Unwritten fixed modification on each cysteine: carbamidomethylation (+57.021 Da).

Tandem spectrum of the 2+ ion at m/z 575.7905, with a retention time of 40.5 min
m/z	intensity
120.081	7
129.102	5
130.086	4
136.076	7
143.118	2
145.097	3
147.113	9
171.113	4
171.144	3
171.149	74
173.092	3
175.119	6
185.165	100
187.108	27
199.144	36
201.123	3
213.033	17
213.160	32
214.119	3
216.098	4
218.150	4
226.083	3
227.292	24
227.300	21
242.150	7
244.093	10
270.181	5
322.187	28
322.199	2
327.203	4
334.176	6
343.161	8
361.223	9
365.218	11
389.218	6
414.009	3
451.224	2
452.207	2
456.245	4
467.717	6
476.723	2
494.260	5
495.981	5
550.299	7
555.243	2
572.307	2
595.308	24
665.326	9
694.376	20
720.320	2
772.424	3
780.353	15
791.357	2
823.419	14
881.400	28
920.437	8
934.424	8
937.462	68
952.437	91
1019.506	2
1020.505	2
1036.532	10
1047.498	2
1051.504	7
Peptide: VVATDDLDFR (99%)
Modified residues: none; Mass error: -0.1 ppm; Matched intensity: 39%; Taxon: Homo sapiens; Neutral mass: 1149.566 Da; Residues the ladder does not order: L7-D8
Labelled peaks: 120.081 (F immonium), 171.149 (a2), 175.119 (y1), 199.144 (b2), 270.181 (b3), 322.187 (y2), 467.717 (y8-H2O^2+), 476.723 (y8^2+), 550.299 (y4), 665.326 (y5), 780.353 (y6), 881.400 (y7), 934.424 (y8-H2O), 952.437 (y8), 1051.504 (y9)

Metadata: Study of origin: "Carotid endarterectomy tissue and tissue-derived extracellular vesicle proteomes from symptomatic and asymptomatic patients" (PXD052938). The origin of the sample is Homo sapiens. The proteins underwent trypsin digestion. Fragment spectra were generated by HCD and measured on Orbitrap Exploris 480.